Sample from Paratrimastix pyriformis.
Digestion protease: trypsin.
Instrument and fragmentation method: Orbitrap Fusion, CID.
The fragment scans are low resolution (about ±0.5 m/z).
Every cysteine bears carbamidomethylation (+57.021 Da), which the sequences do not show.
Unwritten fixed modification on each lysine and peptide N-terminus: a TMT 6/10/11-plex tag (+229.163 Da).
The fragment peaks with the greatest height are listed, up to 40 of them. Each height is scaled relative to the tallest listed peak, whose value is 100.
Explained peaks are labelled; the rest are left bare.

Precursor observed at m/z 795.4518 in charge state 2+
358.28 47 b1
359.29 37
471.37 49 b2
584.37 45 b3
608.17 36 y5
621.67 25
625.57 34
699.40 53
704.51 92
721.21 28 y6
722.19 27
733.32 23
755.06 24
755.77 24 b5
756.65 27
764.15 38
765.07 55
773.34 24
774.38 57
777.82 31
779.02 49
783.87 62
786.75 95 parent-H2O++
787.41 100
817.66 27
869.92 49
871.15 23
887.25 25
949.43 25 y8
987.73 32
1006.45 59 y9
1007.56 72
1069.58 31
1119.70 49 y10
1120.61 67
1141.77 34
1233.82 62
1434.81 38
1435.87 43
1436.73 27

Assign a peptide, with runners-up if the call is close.
QLLGNNLGTFQR - high

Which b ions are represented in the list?
b1, b2, b3 and b5.

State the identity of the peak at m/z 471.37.
The m/z 471.37 peak is b2, meaning the first 2 residues (QL), charge 1+.

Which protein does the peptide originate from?
YbjN domain-containing protein (PAPYR_4560, A0ABQ8UL12), residues 118 to 129.